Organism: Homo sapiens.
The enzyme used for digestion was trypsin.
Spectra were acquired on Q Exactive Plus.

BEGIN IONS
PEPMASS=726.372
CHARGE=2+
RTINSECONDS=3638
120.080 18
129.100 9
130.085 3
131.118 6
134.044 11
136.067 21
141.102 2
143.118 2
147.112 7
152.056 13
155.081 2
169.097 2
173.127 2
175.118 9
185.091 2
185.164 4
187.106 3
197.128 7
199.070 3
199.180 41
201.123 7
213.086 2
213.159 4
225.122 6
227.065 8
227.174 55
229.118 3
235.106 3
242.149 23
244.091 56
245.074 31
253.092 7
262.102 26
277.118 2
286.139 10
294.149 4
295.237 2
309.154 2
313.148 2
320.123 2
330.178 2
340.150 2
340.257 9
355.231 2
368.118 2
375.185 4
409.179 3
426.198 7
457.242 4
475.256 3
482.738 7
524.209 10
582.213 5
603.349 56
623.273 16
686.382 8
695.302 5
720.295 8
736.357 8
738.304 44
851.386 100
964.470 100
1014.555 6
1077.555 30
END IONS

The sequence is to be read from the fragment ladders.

Precursor: m/z 726.372; charge: 2+; neutral mass: 1450.729 Da.

y ions, from the C-terminus, starting at water plus a proton (19.018):
y1 134.044: +115.026 = D
y2 262.102: +128.058 = Q
y3 375.185: +113.083 = L/I
What is left from the last y ion to MH+: 1076.55 = an open gap

b ladder (N-terminus first), start = proton (1.007):
b ion 409.179: +408.172 = an open gap
b ion 524.209: +115.030 = D
b ion 623.273: +99.064 = V
b ion 738.304: +115.031 = D
b ion 851.386: +113.082 = L/I
b ion 964.470: +113.084 = L/I
b ion 1077.555: +113.085 = L/I
From the last b ion up to MH+ less water: 356.17 = an open gap

The steps fix <gap 408.172>DVDLLLLQD, where a mass stands for residues that they leave open. Any L could be I.

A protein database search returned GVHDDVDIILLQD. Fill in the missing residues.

408.172 Da is GVHD, whose residues add up to 408.176.
Whole peptide: calculated 1450.730 Da, measured 1450.729.

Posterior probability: 99%
Peak assignments: 134.044 -> y1; 262.102 -> y2; 375.185 -> y3; 409.179 -> b4; 524.209 -> b5; 623.273 -> b6; 738.304 -> b7; 851.386 -> b8; 426.198 -> b8(2+); 964.470 -> b9; 482.738 -> b9(2+); 1077.555 -> b10; 244.091 -> y2-H2O; 245.074 -> y2-NH3; 720.295 -> b7-H2O; 129.100 -> a2; 199.180 -> internal II-CO; 201.123 -> internal DI-CO; 227.174 -> internal II; 229.118 -> internal DI; 242.149 -> internal LQ; 253.092 -> internal HD; 340.257 -> internal IIL; 355.231 -> internal LLQ; 368.118 -> internal HDD